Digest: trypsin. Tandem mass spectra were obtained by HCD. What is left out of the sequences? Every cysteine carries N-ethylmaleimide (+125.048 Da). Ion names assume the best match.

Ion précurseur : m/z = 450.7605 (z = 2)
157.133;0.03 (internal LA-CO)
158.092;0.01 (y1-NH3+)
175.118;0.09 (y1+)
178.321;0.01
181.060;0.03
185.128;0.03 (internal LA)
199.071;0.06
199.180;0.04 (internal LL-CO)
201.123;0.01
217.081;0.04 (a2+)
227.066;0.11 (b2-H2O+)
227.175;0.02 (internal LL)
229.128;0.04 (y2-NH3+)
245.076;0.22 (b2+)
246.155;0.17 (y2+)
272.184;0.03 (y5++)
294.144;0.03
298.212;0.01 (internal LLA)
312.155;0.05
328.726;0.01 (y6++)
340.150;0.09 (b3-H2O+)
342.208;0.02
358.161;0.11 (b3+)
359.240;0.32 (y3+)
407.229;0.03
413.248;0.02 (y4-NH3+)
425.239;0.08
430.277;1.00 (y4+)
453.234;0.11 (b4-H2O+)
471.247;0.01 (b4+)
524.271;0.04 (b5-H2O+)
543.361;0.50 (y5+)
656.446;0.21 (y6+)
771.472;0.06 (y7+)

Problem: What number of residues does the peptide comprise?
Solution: Number of residues: 8.

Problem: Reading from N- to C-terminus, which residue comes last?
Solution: R, arginine.

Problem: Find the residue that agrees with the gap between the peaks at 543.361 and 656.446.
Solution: The interval measures 113.085 and matches leucine or isoleucine (L/I), residue mass 113.084.

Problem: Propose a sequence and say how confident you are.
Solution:
1. EDLLAIAR (0.99)

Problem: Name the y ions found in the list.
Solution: y1, y2, y3, y4, y5, y6 and y7.

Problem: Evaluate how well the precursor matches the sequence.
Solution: The calculated value is m/z 450.7611, and the resulting error is -1.3 ppm.

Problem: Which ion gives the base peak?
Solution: It is y4+ at m/z 430.277: the last 4 residues (AIAR), charge 1+.

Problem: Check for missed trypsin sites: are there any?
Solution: No, none.